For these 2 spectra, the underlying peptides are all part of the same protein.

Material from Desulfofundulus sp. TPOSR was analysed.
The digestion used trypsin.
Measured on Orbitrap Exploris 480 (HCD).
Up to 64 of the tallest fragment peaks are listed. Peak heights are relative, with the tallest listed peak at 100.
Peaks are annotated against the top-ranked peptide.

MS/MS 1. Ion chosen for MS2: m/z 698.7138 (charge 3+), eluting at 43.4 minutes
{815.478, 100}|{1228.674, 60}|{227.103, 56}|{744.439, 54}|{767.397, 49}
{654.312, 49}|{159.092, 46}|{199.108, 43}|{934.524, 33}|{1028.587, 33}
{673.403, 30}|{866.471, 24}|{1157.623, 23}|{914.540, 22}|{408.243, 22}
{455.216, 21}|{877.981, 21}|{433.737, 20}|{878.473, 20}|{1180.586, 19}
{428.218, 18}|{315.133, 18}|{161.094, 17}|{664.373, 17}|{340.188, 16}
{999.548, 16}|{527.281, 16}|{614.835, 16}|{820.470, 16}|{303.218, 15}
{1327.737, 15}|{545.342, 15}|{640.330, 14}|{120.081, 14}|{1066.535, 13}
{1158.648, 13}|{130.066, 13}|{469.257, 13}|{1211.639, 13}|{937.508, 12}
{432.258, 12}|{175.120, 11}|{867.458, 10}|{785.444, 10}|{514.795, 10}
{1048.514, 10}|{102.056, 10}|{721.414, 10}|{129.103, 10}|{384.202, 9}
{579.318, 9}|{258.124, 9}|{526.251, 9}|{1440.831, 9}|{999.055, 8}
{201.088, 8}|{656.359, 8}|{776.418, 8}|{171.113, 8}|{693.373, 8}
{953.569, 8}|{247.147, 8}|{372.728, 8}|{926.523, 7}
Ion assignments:
y(1): 175.120
y(2): 303.218
y(3): 432.258
y(4): 545.342
y(5): 673.403
y(6): 744.439
y(6)++: 372.728
y(7): 815.478
y(7)++: 408.243
y(8): 914.540
y(9): 1028.587
y(9)++: 514.795
y(10): 1157.623
y(10)++: 579.318
y(11): 1228.674
y(11)++: 614.835
y(12): 1327.737
y(12)++: 664.373
y(13): 1440.831
y(15)++: 820.470
y(16)++: 877.981
y(17)++: 934.524
y(18)++: 999.055
b(2): 227.103
b(3): 340.188
b(4): 455.216
b(5): 526.251
b(6): 654.312
b(7): 767.397
b(8): 866.471
b(9): 937.508
b(10): 1066.535
b(11): 1180.586
y(11)-NH3: 1211.639
y(14)-NH3++: 776.418
b(10)-H2O: 1048.514
a(2): 199.108
int(VA): 171.113
int(AE): 201.088
int(DAQ): 315.133
int(LDAQ): 428.218
Imm-E: 102.056
y(18)++ isotope: 999.548
Best candidate: PELDAQLVAENVAAQIEKR, confident, 99%

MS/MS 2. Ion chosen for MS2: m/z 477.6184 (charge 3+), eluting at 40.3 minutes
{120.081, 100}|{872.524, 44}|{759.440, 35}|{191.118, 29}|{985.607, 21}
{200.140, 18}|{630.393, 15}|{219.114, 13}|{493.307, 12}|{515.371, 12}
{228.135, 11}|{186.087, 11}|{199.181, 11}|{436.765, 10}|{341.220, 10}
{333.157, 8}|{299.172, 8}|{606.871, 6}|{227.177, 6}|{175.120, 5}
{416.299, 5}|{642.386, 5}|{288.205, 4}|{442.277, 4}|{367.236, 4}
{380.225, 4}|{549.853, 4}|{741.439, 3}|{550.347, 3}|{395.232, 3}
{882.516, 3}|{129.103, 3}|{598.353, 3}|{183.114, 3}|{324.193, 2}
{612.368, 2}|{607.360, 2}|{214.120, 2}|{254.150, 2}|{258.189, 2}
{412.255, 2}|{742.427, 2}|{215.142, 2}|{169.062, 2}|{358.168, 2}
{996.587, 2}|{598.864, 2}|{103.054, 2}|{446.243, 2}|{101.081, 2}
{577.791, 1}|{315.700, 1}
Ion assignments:
y(1): 175.120
y(2): 288.205
y(3): 416.299
y(4): 515.371
y(4)++: 258.189
y(5): 630.393
y(5)++: 315.700
y(6): 759.440
y(6)++: 380.225
y(7): 872.524
y(7)++: 436.765
y(8): 985.607
y(8)++: 493.307
y(9)++: 549.853
y(10)++: 606.871
y(11)++: 642.386
b(2): 219.114
b(3): 333.157
b(4): 446.243
y(3)-NH3++: 200.140
y(10)-NH3++: 598.353
a(2): 191.118
int(AN): 186.087
int(LL-CO): 199.181
int(LL): 227.177
int(NL): 228.135
int(ANL): 299.172
int(NLL): 341.220
int(ANLL): 412.255
Imm-F: 120.081
Best candidate: FANLLLEDVKIR, confident, 99%

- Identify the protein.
  Small ribosomal subunit protein uS3 (rpsC, A0A1M6G884, Desulfofundulus thermosubterraneus).

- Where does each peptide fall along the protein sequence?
  FANLLLEDVKIR (29-40), PELDAQLVAENVAAQIEKR (109-127).

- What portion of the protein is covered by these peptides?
  31 of 229 residues covered (14%).